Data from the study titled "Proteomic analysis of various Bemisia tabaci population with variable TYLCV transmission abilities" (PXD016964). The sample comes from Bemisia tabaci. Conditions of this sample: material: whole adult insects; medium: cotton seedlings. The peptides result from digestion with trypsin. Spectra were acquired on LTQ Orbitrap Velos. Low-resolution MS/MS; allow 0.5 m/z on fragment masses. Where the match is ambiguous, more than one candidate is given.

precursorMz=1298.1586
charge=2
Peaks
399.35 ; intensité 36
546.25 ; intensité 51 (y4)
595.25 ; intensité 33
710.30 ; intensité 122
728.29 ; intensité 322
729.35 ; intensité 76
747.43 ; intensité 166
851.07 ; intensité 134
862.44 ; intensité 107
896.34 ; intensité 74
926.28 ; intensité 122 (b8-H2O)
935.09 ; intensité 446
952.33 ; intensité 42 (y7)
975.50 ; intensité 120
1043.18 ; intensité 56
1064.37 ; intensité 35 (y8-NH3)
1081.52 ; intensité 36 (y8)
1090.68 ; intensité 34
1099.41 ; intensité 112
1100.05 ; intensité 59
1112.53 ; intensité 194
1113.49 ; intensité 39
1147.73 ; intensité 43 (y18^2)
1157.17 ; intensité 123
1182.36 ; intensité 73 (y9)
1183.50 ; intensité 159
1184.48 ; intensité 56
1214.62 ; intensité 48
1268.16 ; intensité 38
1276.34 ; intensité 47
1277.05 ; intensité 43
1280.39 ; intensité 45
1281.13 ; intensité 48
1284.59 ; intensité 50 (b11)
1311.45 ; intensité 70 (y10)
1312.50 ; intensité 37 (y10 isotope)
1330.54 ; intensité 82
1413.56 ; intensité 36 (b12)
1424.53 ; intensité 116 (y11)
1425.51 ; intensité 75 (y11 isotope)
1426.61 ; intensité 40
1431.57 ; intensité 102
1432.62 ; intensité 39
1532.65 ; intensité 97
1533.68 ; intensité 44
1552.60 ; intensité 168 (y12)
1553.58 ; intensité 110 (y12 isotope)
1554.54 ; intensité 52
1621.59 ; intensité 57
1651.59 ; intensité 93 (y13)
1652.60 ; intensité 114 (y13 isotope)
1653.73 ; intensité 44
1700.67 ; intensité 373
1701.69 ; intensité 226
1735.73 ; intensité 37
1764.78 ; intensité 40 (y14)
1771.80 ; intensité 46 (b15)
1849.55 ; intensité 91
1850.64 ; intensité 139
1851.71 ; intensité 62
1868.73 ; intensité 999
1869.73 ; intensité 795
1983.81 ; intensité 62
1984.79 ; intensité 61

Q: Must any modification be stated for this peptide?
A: Negative.

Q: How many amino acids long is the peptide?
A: It has 21 residues.

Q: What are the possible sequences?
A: ATELWETIVKLETEKYDLEER
Certainty: 0.99

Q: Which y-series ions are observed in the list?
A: y4, y7, y8, y9, y10, y11, y12, y13, y14 and y18.

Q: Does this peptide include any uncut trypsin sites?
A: 2 skipped, after K10 and K15.